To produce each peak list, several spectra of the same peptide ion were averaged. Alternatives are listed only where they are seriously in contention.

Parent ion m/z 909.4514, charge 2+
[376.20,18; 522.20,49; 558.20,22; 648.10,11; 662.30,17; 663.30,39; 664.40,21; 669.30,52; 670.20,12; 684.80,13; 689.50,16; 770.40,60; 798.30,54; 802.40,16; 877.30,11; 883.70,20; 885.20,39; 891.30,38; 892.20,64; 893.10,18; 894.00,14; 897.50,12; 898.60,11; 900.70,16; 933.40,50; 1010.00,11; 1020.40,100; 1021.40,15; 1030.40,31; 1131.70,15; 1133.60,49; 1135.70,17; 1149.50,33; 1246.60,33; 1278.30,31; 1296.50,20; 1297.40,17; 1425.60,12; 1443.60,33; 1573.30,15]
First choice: DIDDILLSYTFFEAR (prob. 99%)
Modified residues: none | Chemical formula: C84H124N18O27 | Monoisotopic mass: 1816.8883 Da | Bond coverage: 8 of 14 | Residues whose order the peaks leave open: D1-I5, E13-R15
Peaks accounted for:
mz,ion
522.20,y4
558.20,y9-H2O^2+
669.30,y5
670.20,y5 iso1
770.40,y6
798.30,b7
900.70,precursor-H2O^2+
933.40,y7
1020.40,y8
1021.40,y8 iso1
1030.40,b9-H2O
1133.60,y9
1149.50,b10
1246.60,y10
1296.50,b11
1297.40,b11 iso1
1425.60,b12-H2O
1443.60,b12

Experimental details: The origin of the sample is Schizosaccharomyces pombe. Fragmentation type: CID. Fragment masses are of low resolution, good to about 0.5 m/z.